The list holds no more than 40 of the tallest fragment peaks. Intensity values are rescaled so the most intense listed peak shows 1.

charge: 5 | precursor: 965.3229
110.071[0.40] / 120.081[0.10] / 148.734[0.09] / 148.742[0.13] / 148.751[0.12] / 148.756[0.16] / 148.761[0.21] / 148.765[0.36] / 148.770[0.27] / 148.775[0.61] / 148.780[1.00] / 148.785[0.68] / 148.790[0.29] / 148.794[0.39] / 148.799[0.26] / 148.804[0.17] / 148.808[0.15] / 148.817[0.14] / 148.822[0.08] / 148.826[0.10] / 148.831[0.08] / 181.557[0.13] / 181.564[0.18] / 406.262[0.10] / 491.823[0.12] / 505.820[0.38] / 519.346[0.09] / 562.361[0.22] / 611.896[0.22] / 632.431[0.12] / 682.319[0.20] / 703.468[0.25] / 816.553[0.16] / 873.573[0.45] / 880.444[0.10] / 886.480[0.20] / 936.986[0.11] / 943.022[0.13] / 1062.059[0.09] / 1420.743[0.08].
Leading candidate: [+304.2071]-TIIALGHLVMSC[+57.0215]GNIVFVDLIEHLLSELSK[+304.2071]NDSMSTTR (prob. 90%)
PTMs: a TMTpro tag on the N-terminus, carbamidomethylation on C12 and a TMTpro tag on K30
Chemical formula: C199[13C]14H355N51[15N]4O64S3
Calculated mass: 4821.5728 Da
Share of listed intensity explained: 36%
From protein: Cullin-associated NEDD8-dissociated protein 1 (CAND1, Q86VP6)
Location: 195-232
Protein's organism: Homo sapiens
Stretches of unproven order: M10-N14, V16-E22, H23-L24, S26-D32, S33-R38
Fragment annotation:
| m/z | ion |
|---|---|
| 873.573 | b6 |
| 110.071 | imm. H |
| 505.820 | b7^2 |
| 703.468 | b4 |
| 611.896 | b9^2 |
| 562.361 | b8^2 |
| 886.480 | b14^2 |
| 682.319 | y6 |
| 816.553 | b5 |
| 943.022 | b15^2 |
| 632.431 | b3 |
| 936.986 | y14^2 |
| 880.444 | y13^2 |
| 406.262 | b1 |
| 120.081 | imm. F |
| 519.346 | b2 |
| 1062.059 | y16^2 |

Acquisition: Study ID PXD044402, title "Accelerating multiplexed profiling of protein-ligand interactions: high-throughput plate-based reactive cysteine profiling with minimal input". Source species: Homo sapiens. Conditions of this sample: strain: HEK293T; material: cell lysate; extract: DBIA-labelled cysteine peptides, streptavidin enrichment. The protein sample was treated with trypsin for digestion. MS2 spectra: HCD, acquired on Orbitrap Eclipse.